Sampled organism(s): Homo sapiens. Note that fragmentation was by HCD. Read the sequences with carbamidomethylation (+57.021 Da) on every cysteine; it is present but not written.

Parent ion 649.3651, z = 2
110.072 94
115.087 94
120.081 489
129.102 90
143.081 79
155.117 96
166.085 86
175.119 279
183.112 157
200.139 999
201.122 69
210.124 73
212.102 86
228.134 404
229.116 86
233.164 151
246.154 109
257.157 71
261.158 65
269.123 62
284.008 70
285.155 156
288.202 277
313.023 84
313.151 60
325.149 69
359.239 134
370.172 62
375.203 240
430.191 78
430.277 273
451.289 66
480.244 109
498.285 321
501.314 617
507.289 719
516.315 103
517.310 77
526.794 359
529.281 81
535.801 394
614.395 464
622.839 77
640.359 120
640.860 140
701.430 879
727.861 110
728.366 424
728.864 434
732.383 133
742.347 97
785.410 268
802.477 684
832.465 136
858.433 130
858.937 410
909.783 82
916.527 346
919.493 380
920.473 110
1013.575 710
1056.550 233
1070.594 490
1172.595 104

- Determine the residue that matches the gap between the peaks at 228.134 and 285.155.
  The gap equals 57.021 and corresponds to glycine (G), which has a residue mass of 57.021.

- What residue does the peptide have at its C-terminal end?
  R, that is, arginine.

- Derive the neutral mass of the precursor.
  From (m/z − 1.00728) × 2 we get 1296.716 Da.

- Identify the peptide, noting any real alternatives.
  GGLGPNTSLAALAR (very strong, 99%)

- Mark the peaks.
  y(1)+ 175.119, y(2)+ 246.154, y(3)+ 359.239, y(4)+ 430.277, y(5)+ 501.314, y(6)+ 614.395, y(7)+ 701.430, y(8)+ 802.477, y(9)+ 916.527, y(10)+ 1013.575, y(10)++ 507.289, y(11)+ 1070.594, y(11)++ 535.801, b(3)+ 228.134, b(4)+ 285.155, y(10)-H2O++ 498.285, y(11)-H2O++ 526.794, b(3)-H2O+ 210.124, a(3)+ 200.139, p-H2O++ 640.359, internal AA-CO 115.087, internal AA 143.081, internal SL-H2O 183.112, internal SL 201.122, internal PN 212.102, internal GPN 269.123, internal PNT 313.151, internal GPNT 370.172, p-H2O++ isotope 640.860

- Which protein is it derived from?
  Putative RNA-binding protein 15B (RBM15B, Q8NDT2), residues 423 to 436.

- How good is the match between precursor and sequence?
  The calculated m/z is 649.3648, so the error is +0.5 ppm.